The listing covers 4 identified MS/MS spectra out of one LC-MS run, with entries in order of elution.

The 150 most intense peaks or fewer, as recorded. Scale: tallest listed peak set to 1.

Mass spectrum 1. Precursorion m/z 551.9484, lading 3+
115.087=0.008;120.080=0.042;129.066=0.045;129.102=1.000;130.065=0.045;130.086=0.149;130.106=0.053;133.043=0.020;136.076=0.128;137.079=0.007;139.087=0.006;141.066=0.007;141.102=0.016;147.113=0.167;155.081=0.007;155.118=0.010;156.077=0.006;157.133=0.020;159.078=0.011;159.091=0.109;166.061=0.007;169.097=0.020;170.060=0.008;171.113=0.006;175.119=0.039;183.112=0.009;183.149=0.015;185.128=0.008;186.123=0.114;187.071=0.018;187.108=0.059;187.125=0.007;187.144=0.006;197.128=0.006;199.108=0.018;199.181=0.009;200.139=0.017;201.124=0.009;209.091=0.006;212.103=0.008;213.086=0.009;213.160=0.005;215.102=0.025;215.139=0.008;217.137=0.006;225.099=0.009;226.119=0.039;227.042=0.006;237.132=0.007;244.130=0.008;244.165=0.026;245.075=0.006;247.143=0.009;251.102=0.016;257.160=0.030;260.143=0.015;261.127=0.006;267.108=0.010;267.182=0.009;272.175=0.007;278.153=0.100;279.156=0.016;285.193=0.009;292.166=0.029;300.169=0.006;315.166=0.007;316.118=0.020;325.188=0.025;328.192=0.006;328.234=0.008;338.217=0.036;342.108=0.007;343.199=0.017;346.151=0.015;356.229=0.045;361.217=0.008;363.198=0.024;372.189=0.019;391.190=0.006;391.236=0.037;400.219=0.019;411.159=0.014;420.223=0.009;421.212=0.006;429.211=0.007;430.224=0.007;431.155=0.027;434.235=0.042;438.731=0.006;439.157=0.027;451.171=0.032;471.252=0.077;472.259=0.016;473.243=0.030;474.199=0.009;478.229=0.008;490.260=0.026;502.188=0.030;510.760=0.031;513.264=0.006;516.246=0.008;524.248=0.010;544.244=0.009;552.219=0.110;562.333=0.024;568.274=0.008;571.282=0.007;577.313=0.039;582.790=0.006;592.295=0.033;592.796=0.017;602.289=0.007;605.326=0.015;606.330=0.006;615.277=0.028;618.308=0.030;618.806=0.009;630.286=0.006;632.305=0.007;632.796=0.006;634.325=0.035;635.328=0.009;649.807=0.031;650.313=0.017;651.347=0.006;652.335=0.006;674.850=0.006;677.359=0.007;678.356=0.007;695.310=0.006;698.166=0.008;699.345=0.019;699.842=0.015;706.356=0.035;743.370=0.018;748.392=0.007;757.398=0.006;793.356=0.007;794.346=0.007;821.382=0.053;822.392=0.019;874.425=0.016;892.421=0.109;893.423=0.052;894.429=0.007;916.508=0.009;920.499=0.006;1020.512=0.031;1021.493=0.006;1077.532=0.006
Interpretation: AGKVDYKADEWLMK, confident, 99%
Modifications: none
Formula: C75H116N18O22S
Calculated mass: 1652.8232 Da
Labelled peaks: b3-H2O²⁺ 120.080 | b2 129.066 | y1-H2O 129.102 | y1-NH3 130.086 | y1-H2O M+1 130.106 | imm. Y 136.076 | imm. Y M+1 137.079 | y1 147.113 | imm. W 159.091 | GK internal 186.123 | AD internal 187.071 | VD-CO internal 187.108 | GK internal M+1 187.125 | KA internal 200.139 | VD internal 215.102 | DE internal 245.075 | b3 257.160 | y2-H2O 260.143 | y2-NH3 261.127 | WL-CO internal 272.175 | y2 278.153 | y2 M+1 279.156 | GKV internal 285.193 | YK internal 292.166 | WL internal 300.169 | KAD internal 315.166 | a4 328.234 | b4-H2O 338.217 | KVD internal 343.199 | b4 356.229 | y3 391.236 | GKVD internal 400.219 | EWL internal 429.211 | DEW internal 431.155 | b5 471.252 | b5 M+1 472.259 | DYKA internal 478.229 | y8²⁺ 510.760 | y4 577.313 | y9²⁺ 592.295 | y9²⁺ M+1 592.796 | b11²⁺ 632.305 | b6 634.325 | b6 M+1 635.328 | y10²⁺ 649.807 | y10²⁺ M+1 650.313 | y11²⁺ 699.345 | y11²⁺ M+1 699.842 | y5 706.356 | y6 821.382 | y6 M+1 822.392 | y7-H2O 874.425 | y7 892.421 | y7 M+1 893.423 | y7 M+2 894.429 | y8 1020.512 | b10 1077.532

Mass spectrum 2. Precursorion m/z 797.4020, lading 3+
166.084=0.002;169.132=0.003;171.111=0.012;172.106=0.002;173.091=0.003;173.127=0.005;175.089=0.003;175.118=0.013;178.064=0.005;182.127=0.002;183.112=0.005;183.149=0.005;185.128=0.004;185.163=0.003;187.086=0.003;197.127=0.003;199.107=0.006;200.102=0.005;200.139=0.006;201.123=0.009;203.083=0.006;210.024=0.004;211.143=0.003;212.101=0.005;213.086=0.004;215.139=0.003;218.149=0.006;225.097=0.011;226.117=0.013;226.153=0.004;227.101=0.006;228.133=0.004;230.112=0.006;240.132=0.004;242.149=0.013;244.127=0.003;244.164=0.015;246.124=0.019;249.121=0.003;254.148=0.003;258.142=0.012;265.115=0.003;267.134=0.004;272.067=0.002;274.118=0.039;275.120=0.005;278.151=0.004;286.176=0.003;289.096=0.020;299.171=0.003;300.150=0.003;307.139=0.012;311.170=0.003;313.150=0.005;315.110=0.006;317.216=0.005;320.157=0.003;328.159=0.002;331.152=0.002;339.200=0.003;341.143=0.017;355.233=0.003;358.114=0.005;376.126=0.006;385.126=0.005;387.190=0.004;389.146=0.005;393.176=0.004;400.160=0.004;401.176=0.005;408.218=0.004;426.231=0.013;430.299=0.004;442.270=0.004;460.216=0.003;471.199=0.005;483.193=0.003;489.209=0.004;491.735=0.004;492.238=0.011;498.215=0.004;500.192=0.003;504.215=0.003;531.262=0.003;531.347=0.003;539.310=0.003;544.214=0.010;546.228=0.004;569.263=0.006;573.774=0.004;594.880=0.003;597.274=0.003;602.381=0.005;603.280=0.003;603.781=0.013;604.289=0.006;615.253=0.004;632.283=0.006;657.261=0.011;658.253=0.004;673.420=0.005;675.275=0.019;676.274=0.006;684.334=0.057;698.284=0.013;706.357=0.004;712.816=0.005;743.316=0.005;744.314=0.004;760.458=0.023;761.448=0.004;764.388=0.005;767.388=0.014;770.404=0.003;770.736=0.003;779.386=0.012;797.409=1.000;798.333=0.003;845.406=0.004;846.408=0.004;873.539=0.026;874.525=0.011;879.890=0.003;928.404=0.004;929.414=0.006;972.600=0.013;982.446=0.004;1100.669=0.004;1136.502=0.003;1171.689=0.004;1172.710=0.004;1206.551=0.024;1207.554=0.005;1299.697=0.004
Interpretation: C(cam)QSLGEPGC(cam)TQAQVLSAATIVAK as its M+1 isotope, fairly confident, 90%
Modifications: carbamidomethylation on C1 and carbamidomethylation on C9
Formula: C99H169N29O35S2
Calculated mass: 2388.1777 Da
Protein: Talin-1 (TLN1, Q9Y490)
Labelled peaks: y2-H2O 200.139 | y2-NH3 201.123 | SAA-H2O internal 212.101 | y2 218.149 | AAT-H2O internal 226.117 | SAA internal 230.112 | SLG-H2O internal 240.132 | AAT internal 244.127 | SLG internal 258.142 | b2-NH3 272.067 | ATI internal 286.176 | b2 289.096 | AQV internal 299.171 | PGC(cam) internal 315.110 | y3 317.216 | QAQ internal 328.159 | GEPG internal 341.143 | b3-H2O 358.114 | b3 376.126 | y4 430.299 | b4-H2O 471.199 | b4 489.209 | y5 531.347 | PGC(cam)TQ internal 544.214 | b5 546.228 | y6 602.381 | PGC(cam)TQA internal 615.253 | b6-H2O 657.261 | b6-NH3 658.253 | y7 673.420 | b6 675.275 | b6 M+1 676.274 | y8 760.458 | y9 873.539 | y10 972.600 | y11 1100.669 | y12 1171.689

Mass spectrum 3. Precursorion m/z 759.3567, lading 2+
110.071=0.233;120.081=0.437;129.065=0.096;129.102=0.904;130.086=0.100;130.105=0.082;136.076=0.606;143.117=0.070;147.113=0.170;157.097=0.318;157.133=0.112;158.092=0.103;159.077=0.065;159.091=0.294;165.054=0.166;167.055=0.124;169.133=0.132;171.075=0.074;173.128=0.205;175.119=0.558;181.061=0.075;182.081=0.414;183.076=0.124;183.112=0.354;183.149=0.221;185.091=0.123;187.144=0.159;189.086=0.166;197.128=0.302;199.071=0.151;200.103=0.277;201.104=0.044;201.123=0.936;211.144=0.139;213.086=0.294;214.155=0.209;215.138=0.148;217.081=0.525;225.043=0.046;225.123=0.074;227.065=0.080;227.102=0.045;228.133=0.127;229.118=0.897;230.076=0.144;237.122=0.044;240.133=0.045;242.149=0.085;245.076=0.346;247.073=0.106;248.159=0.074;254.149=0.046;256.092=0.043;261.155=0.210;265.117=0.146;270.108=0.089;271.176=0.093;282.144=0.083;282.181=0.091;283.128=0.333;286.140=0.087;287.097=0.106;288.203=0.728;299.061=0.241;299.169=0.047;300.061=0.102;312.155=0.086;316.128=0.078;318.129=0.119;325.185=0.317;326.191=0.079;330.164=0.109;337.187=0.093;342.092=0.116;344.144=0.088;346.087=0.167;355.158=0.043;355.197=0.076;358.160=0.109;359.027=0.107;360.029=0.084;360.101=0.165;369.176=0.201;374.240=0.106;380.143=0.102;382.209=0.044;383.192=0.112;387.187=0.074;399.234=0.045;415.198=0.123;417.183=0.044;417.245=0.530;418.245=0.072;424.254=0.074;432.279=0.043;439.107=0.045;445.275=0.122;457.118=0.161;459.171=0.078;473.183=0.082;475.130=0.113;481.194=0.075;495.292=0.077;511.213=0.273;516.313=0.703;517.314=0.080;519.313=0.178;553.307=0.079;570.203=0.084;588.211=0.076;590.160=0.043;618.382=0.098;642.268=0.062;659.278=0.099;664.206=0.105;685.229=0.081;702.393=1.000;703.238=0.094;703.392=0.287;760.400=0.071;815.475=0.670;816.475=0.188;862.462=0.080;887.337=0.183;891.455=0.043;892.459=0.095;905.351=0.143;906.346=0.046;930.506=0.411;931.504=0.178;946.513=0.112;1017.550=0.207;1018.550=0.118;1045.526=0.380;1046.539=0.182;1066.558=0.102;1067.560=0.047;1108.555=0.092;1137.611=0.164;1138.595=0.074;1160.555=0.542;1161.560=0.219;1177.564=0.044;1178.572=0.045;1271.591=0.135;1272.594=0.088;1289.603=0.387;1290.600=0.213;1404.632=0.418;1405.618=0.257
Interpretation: LDEDDDLWVELR, confident, 99%
Modifications: none
Formula: C66H100N16O25
Calculated mass: 1516.7046 Da
Protein: Syntaxin-binding protein 2 (STXBP2, Q15833)
Labelled peaks: y1-NH3 158.092 | imm. W 159.091 | y1 175.119 | a2 201.123 | b2 229.118 | y2-NH3 271.176 | y2 288.203 | a3 330.164 | DED-H2O internal 342.092 | DDL internal 344.144 | DDD internal 346.087 | b3 358.160 | DED internal 360.101 | y3-H2O 399.234 | DLW internal 415.198 | y3 417.245 | y3 M+1 418.245 | DDDL internal 459.171 | b4 473.183 | DEDD internal 475.130 | y4 516.313 | y4 M+1 517.314 | b5-H2O 570.203 | b5 588.211 | b6-H2O 685.229 | y5 702.393 | b6 703.238 | y5 M+1 703.392 | y6 815.475 | y6 M+1 816.475 | y7 930.506 | y7 M+1 931.504 | y8 1045.526 | y9 1160.555 | y9 M+1 1161.560 | y10-H2O 1271.591 | y10-H2O M+1 1272.594 | y10 1289.603 | y10 M+1 1290.600 | y11 1404.632

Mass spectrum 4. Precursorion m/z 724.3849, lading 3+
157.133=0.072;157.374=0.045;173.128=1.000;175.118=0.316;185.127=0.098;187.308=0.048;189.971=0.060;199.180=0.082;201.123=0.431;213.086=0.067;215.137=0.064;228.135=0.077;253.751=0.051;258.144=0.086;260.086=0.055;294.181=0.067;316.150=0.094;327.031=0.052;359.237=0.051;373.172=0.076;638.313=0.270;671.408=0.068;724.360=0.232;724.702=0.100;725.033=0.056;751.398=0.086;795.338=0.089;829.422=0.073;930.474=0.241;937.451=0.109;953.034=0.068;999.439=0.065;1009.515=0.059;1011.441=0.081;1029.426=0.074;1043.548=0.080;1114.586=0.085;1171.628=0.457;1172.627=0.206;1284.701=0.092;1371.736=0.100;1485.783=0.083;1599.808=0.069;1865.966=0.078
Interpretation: SLDSGLLNSLGALTELQFHR, confident, 99%
Modifications: none
Formula: C95H155N27O31
Calculated mass: 2170.1382 Da
Protein: Platelet glycoprotein V (GP5, P40197)
Labelled peaks: AL-CO internal 157.133 | a2 173.128 | y1 175.118 | AL internal 185.127 | b2 201.123 | LT internal 215.137 | LN internal 228.135 | SGL internal 258.144 | DSG internal 260.086 | b3 316.150 | LDSG internal 373.172 | y6 829.422 | y7 930.474 | y8 1043.548 | y9 1114.586 | y10 1171.628 | y10 M+1 1172.627 | y11 1284.701 | y12 1371.736 | y13 1485.783

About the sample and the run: Sample organism: Homo sapiens. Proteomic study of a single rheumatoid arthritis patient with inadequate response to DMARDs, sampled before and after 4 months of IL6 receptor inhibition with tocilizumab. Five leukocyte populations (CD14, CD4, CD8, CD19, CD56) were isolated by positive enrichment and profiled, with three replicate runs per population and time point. The sample: clinical group: rheumatoid arthritis; material: CD8+ T cells; method: LC-MS/MS Q Exactive. Ions fragmented via HCD.